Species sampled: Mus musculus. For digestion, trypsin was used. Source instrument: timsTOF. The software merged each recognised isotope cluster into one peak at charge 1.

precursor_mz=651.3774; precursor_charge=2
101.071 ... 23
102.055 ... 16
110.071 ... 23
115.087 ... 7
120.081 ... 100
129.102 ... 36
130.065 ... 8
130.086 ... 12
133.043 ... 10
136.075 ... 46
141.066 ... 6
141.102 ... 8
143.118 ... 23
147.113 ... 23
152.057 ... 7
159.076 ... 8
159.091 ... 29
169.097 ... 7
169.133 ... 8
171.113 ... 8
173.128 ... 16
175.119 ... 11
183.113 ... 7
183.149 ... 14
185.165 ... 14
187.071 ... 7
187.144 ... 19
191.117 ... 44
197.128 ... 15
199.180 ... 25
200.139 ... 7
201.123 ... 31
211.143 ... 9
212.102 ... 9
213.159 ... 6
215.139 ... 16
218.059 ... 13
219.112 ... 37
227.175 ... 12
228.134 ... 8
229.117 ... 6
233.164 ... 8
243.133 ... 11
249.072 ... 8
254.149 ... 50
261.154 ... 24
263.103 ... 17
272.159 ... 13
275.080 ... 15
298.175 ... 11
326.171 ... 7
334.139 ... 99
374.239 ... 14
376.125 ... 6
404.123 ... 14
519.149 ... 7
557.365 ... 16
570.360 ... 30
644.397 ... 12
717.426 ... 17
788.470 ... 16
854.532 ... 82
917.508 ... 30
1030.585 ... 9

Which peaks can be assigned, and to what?
mz,ion
147.113,y1
261.154,y3
374.239,y4
570.360,y6
717.426,y7
788.470,y8
917.508,y9
1030.585,y10
159.076,b2
272.159,b3
129.102,y1-H2O
130.086,y1-NH3
141.066,b2-H2O
254.149,b3-H2O
228.134,internal LGG
102.055,immonium E
120.081,immonium F

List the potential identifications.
{"GTLIEAFPVLGGK": "99%"}

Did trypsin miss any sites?
The peptide contains none.

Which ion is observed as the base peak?
mz=120.081; ion=immonium F; description=the immonium ion of phenylalanine

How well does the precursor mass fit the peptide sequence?
Calc. m/z 651.3768, error +0.9 ppm.

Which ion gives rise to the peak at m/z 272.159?
The annotation at m/z 272.159 is b3, which stands for the first 3 residues (GTL), charge 1+.